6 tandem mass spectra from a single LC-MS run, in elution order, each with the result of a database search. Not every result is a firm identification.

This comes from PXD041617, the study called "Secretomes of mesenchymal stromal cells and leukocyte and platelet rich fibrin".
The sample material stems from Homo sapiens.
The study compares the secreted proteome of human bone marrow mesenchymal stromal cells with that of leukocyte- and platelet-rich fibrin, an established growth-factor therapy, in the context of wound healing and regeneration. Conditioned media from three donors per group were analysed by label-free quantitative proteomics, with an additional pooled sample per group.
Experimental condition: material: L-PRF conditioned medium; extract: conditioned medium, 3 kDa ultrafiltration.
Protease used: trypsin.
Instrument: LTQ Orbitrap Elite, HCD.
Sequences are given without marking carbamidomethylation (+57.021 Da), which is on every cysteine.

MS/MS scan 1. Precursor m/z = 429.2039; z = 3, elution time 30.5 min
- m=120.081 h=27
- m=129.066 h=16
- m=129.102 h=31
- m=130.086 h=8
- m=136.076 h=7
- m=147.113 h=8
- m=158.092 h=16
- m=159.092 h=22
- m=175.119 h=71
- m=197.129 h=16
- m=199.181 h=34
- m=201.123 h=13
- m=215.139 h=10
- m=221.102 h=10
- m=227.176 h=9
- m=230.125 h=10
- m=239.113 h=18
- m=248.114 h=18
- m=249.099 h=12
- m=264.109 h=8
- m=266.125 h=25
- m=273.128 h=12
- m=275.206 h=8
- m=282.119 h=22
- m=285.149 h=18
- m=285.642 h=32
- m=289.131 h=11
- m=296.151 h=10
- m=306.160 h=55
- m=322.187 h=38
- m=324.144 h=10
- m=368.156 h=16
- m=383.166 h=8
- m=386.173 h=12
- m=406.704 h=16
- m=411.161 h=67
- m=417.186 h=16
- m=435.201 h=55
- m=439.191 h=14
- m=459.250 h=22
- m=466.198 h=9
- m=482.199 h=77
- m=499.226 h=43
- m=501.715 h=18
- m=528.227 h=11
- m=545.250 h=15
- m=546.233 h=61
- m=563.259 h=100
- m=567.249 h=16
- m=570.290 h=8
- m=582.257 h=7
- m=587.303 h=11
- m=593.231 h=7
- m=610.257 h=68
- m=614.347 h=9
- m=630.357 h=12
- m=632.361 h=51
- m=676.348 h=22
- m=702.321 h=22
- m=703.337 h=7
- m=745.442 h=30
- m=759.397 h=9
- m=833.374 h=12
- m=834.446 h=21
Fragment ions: {"158.09": "y(1)-NH3", "175.12": "y(1)", "264.11": "b(2)-H2O", "273.13": "y(4)-H2O²⁺", "282.12": "b(2)", "289.13": "y(2)-NH3", "306.16": "y(2)", "383.17": "a(3)", "411.16": "b(3)", "417.19": "y(3)-H2O", "435.20": "y(3)", "482.20": "b(4)", "545.25": "y(4)-H2O", "546.23": "y(4)-NH3", "563.26": "y(4)", "593.23": "b(5)-NH3", "610.26": "b(5)", "676.35": "y(5)"}
Suggested sequence: (+43.01)-THEAQIQEMR [0.85]
Mods: carbamylation on the N-terminus; Backbone bonds with an ion: 8 of 9

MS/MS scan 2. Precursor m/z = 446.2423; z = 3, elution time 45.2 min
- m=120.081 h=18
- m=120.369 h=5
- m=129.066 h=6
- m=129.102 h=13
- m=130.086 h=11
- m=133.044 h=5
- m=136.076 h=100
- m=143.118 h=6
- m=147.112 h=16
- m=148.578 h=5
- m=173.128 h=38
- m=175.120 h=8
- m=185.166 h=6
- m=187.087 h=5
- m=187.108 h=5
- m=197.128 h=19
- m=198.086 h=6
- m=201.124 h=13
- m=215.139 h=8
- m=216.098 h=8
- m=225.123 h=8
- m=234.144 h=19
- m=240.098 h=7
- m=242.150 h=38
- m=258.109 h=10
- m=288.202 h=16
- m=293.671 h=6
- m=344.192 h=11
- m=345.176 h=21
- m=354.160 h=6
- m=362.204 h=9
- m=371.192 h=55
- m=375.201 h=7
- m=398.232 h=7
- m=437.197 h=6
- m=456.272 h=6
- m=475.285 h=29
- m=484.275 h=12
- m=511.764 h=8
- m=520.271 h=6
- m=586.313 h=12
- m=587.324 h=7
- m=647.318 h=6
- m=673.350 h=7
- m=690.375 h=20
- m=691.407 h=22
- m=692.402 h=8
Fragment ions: {"129.10": "y(1)-H2O", "130.09": "y(1)-NH3", "136.08": "imm(Y)", "147.11": "y(1)", "198.09": "internal SQ-H2O", "216.10": "internal SQ", "225.12": "b(2)-NH3", "234.14": "y(2)", "240.10": "internal QE-H2O", "242.15": "b(2)", "258.11": "internal QE", "344.19": "y(3)-H2O", "345.18": "y(3)-NH3", "362.20": "y(3)", "371.19": "b(3)", "475.29": "y(4)", "484.28": "b(4)", "586.31": "y(5)-NH3", "673.35": "y(6)-NH3", "690.38": "y(6)"}
Suggested sequence: IQEIYSQIQSK [0.99]
Mods: none; Backbone bonds with an ion: 8 of 10

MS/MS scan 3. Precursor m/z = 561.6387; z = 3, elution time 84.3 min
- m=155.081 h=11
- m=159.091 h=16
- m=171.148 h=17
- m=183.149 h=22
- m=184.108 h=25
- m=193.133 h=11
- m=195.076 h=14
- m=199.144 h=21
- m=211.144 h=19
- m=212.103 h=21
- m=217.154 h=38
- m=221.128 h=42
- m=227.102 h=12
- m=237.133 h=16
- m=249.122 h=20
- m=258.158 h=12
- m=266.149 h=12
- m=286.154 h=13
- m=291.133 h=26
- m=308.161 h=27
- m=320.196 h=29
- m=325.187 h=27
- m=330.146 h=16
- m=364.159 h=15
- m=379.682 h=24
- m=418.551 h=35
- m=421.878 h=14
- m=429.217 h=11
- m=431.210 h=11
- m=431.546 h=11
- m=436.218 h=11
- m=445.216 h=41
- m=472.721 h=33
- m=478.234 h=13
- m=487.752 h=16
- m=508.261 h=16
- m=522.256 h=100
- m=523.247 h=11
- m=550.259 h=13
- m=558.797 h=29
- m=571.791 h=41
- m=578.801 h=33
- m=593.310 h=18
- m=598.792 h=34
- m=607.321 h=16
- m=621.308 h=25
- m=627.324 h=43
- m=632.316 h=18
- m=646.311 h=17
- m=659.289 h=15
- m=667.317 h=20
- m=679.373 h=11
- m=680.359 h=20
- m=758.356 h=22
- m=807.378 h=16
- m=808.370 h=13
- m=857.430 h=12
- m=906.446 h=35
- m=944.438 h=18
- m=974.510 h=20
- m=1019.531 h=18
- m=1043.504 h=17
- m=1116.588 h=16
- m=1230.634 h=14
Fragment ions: {"159.09": "imm(W)", "184.11": "a(2)", "195.08": "b(2)-NH3", "199.14": "y(2)-H2O", "212.10": "b(2)", "217.15": "y(2)", "308.16": "b(3)-NH3", "325.19": "b(3)", "487.75": "y(9)²⁺", "593.31": "b(5)-NH3", "679.37": "y(6)", "974.51": "y(9)", "1230.63": "b(11)"}
Suggested sequence: NPLVWVHASPEHVVV [0.55]

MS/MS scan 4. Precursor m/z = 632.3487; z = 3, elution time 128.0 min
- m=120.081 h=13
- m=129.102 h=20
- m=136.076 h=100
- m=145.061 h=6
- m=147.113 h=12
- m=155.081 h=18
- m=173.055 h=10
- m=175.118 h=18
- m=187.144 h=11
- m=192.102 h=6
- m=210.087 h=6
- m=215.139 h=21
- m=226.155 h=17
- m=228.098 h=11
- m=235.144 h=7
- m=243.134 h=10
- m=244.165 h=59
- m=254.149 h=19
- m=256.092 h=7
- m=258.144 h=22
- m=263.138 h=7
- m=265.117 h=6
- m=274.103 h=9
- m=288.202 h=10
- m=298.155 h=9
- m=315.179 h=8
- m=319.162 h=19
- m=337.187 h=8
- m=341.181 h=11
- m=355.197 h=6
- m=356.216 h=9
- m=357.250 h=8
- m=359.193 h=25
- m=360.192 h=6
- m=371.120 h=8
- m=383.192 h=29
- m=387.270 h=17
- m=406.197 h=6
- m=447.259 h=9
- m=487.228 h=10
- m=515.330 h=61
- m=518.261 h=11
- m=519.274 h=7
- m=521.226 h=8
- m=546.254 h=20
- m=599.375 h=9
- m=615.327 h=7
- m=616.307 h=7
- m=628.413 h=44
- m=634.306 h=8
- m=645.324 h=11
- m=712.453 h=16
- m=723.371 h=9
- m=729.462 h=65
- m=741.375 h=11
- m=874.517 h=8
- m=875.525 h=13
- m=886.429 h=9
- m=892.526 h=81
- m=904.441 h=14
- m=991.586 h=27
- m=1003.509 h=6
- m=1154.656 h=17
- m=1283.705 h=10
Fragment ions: {"136.08": "imm(Y)", "145.06": "b(2)", "155.08": "internal PG", "175.12": "y(1)", "187.14": "internal LT-CO", "215.14": "internal LT", "235.14": "internal YV-CO", "254.15": "internal PGV", "258.14": "b(3)", "263.14": "internal YV", "265.12": "internal YT", "288.20": "y(2)", "341.18": "b(4)-H2O", "355.20": "internal TPGV", "359.19": "b(4)", "383.19": "internal PGVE", "387.27": "y(3)", "515.33": "y(4)", "546.25": "internal PGVEY", "628.41": "y(5)", "645.32": "internal PGVEYV", "723.37": "b(8)-H2O", "729.46": "y(6)", "741.38": "b(8)", "874.52": "y(7)-H2O", "886.43": "b(9)-H2O", "892.53": "y(7)", "904.44": "b(9)", "991.59": "y(8)", "1003.51": "b(10)", "1154.66": "y(9)", "1283.71": "y(10)"}
Suggested sequence: SGLTPGVEYVYTIQVLR [0.99]
Mods: none; Backbone bonds with an ion: 13 of 16

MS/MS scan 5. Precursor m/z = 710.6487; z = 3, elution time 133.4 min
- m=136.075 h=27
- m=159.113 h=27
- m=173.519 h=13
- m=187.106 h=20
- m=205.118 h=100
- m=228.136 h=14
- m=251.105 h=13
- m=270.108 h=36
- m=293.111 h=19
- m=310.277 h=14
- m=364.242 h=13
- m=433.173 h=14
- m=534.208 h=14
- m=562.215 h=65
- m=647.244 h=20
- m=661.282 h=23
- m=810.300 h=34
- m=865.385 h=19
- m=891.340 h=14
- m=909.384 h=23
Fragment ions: {"136.08": "imm(Y)", "187.11": "y(2)-H2O", "205.12": "y(2)", "228.14": "internal VQ", "270.11": "internal PGD", "293.11": "internal YE", "433.17": "internal PGDY", "562.22": "internal PGDYE", "647.24": "b(7)", "661.28": "internal PGDYEV", "810.30": "b(8)", "865.39": "y(8)", "909.38": "b(9)"}
Suggested sequence: DGSCGVAYVVQEPGDYEVSV [0.90]
Mods: only the fixed ones; Backbone bonds with an ion: 5 of 19

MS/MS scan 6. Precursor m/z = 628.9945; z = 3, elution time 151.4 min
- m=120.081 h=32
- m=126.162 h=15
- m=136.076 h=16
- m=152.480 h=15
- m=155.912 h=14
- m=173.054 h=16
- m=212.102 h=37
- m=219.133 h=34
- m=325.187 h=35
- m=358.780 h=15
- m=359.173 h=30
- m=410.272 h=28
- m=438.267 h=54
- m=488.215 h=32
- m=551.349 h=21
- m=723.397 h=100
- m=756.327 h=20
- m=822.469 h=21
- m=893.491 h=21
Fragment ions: {"120.08": "imm(F)", "173.05": "internal GD", "212.10": "b(3)", "219.13": "y(2)", "325.19": "b(4)", "410.27": "a(5)", "438.27": "b(5)", "488.22": "internal PNFE", "551.35": "b(6)", "723.40": "b(8)", "822.47": "b(9)"}
Suggested sequence: PGGLLLGDVAPNFEANTTV [0.90]
Mods: none; Backbone bonds with an ion: 7 of 18